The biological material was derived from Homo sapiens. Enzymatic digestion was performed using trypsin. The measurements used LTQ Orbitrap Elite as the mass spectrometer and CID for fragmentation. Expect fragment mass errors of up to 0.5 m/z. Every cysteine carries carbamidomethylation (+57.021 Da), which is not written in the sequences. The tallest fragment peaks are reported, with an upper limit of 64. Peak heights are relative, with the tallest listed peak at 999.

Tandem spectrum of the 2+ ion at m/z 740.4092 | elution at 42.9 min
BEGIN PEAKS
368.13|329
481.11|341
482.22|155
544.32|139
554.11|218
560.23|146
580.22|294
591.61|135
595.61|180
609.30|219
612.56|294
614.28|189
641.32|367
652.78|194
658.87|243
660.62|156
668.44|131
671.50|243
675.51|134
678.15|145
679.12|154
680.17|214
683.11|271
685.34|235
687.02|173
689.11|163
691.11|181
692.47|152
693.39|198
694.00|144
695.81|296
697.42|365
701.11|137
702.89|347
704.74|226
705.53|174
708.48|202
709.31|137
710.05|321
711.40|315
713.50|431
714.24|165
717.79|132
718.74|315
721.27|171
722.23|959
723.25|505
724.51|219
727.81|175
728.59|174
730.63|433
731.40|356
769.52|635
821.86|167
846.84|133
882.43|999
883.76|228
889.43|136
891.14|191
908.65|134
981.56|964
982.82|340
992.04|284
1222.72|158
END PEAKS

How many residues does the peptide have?
It has 14 residues.

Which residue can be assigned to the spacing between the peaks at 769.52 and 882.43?
The gap amounts to 112.91; the matching residue is leucine or isoleucine (L/I) at residue mass 113.08.

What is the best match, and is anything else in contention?
EQQIVIQSSGGLSK(+6.02)
Est. probability: 0.99

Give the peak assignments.
368.13: b(3)-H2O | 580.22: b(5)-H2O | 641.32: y(7) | 693.39: b(6)-H2O | 711.40: b(6) | 769.52: y(8) | 882.43: y(9) | 981.56: y(10) | 1222.72: y(12)

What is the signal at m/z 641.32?
The identity of the m/z 641.32 peak is y(7): the last 7 residues (SSGGLSK), charge 1+.